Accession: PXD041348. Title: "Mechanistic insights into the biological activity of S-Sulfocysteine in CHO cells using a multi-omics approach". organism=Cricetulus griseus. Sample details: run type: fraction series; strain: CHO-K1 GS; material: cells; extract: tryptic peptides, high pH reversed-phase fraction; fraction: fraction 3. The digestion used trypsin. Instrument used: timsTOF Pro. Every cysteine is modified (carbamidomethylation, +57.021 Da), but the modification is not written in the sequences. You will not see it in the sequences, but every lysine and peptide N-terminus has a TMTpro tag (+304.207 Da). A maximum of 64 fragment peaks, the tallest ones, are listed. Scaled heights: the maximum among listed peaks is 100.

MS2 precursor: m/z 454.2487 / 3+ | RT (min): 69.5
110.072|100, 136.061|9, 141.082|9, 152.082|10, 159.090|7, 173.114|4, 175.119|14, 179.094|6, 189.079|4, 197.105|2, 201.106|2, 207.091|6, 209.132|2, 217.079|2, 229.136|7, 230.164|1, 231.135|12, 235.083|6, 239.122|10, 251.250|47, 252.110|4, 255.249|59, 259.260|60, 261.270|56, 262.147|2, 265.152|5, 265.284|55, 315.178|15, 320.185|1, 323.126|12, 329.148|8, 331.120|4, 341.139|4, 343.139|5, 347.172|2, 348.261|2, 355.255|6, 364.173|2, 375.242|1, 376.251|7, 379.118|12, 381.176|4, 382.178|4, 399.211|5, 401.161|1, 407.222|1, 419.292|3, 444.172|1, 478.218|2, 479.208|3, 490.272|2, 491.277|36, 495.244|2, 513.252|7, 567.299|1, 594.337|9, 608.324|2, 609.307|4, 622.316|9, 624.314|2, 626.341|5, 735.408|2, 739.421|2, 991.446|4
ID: ADMLLNHSR (prob. 99%)
Modifications: only the fixed ones
Chemical formula: C51[13C]7H98N16[15N]2O17S
Bonds covered: 8 of 8
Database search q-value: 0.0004
Neutral mass: 1359.724 Da
Order taken from the database: none
Labelled peaks:
110.072|100 = Imm-H, 136.061|9 = ?, 141.082|9 = ?, 152.082|10 = ?, 159.090|7 = ?, 173.114|4 = ?, 175.119|14 = y1, 179.094|6 = ?, 189.079|4 = ?, 197.105|2 = ?, 201.106|2 = ?, 207.091|6 = ?, 209.132|2 = ?, 217.079|2 = ?, 229.136|7 = ?, 230.164|1 = ?, 231.135|12 = ?, 235.083|6 = ?, 239.122|10 = ?, 251.250|47 = ?, 252.110|4 = ?, 255.249|59 = ?, 259.260|60 = ?, 261.270|56 = ?, 262.147|2 = y2, 265.152|5 = ?, 265.284|55 = ?, 315.178|15 = ?, 320.185|1 = ?, 323.126|12 = ?, 329.148|8 = ?, 331.120|4 = ?, 341.139|4 = ?, 343.139|5 = ?, 347.172|2 = ?, 348.261|2 = a1, 355.255|6 = ?, 364.173|2 = ?, 375.242|1 = ?, 376.251|7 = b1, 379.118|12 = ?, 381.176|4 = ?, 382.178|4 = y3-NH3, 399.211|5 = y3, 401.161|1 = ?, 407.222|1 = ?, 419.292|3 = ?, 444.172|1 = ?, 478.218|2 = ?, 479.208|3 = ?, 490.272|2 = ?, 491.277|36 = b2, 495.244|2 = y4-H2O, 513.252|7 = y4, 567.299|1 = ?, 594.337|9 = ?, 608.324|2 = y5-H2O, 609.307|4 = y5-NH3, 622.316|9 = b3, 624.314|2 = ?, 626.341|5 = y5, 735.408|2 = b4, 739.421|2 = y6, 991.446|4 = ?